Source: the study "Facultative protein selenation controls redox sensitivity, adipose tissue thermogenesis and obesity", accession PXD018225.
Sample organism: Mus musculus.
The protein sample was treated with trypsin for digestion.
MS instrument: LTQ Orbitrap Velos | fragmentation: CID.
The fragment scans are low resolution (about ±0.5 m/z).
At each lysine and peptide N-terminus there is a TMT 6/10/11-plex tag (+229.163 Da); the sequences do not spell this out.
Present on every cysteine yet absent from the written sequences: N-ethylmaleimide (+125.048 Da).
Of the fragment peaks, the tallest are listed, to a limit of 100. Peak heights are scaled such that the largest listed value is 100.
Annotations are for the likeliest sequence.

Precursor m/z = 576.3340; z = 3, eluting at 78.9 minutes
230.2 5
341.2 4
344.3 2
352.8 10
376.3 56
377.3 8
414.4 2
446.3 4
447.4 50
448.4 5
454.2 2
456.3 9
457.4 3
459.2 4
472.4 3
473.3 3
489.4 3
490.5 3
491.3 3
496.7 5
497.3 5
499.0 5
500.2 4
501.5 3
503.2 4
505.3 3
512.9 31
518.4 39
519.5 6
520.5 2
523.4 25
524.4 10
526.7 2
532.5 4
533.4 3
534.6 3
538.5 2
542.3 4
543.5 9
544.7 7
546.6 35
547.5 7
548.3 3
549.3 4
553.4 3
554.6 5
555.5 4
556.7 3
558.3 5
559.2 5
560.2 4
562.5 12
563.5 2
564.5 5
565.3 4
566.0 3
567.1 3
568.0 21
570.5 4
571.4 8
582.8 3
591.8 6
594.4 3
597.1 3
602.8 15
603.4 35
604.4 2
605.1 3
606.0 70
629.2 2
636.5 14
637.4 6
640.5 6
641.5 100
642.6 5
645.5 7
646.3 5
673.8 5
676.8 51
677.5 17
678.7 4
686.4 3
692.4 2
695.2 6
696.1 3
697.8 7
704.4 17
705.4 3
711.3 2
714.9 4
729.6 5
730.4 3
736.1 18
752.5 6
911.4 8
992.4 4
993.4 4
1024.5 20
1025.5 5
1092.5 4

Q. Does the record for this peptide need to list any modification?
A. No, nothing to report.

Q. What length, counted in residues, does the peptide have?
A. Length: 12 residues.

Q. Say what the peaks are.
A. 376.3 [y1 +K] | 523.4 [y2 +F] | 636.5 [y3 +I] | 992.4 [b8] | 546.6 [b9++ +V] | 676.8 [b11++ +IF] | 602.8 [b10++ or y9-H2O++] | 377.3 [y1 13C] | 524.4 [y2 13C] | 637.4 [y3 13C]

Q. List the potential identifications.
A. AFGEDSVGVIFK [very strong, 99%]